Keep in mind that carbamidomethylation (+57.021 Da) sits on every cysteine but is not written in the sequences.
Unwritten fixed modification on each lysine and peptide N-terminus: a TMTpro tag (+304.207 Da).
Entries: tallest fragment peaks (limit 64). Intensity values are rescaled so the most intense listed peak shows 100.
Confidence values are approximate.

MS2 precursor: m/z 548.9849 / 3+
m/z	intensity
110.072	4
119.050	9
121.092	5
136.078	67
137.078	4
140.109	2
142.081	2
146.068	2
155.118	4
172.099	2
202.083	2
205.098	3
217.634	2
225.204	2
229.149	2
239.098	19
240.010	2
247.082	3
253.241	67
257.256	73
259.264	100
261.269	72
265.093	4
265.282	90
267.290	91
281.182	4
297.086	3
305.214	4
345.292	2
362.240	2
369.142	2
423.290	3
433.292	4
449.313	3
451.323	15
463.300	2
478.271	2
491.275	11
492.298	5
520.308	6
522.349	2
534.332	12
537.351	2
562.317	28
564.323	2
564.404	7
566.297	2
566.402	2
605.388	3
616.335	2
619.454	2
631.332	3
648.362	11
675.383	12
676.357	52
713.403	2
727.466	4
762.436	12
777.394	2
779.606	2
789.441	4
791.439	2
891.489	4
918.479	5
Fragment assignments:
136.078	immonium Y
305.214	whole tag
451.323	y1
491.275	b2
562.317	b3
564.404	y2
648.362	a4
676.357	b4
727.466	y3
789.441	b5
918.479	b6
Putative peptide: EGANLEYLK [99%]
Modified residues: only the fixed ones; Calculated mass: 1643.9380 Da; Error: -3.1 ppm; Share of listed intensity explained: 24%; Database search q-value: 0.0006; Source protein: GRIP and coiled-coil domain-containing protein 1 (Gcc1, G3GZ80); Position in protein: 719-727; Precursor neutral mass: 1643.933 Da

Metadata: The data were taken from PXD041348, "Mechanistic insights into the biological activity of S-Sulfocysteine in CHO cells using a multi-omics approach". Species: Cricetulus griseus. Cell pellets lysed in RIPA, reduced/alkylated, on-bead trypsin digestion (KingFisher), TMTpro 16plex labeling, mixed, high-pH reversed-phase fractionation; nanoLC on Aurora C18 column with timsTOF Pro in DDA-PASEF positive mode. Experimental condition: run type: fraction series; strain: CHO-K1 GS; material: cells; extract: tryptic peptides, high pH reversed-phase fraction; fraction: fraction 2. The proteins underwent trypsin digestion. The spectra were recorded on timsTOF Pro.